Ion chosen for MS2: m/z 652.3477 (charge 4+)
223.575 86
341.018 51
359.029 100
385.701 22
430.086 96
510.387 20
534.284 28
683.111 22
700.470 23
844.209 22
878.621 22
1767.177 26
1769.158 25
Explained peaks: {"534.284": "y8++"}
Match: MFISTVETIYQIIPYYEALRR (0.60)
Neutral mass: 2605.362 Da

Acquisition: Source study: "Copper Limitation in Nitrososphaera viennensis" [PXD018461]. In terms of species, the sample is from Nitrososphaera viennensis EN76. Sample details: strain: EN76; material: cells; treatment: copper limitation (TETA chelator); time: 13 days; extract: TRIzol protein extract. Digestion: trypsin. Which instrument? Q Exactive Plus. Note that fragments of known charge are reported as if singly charged.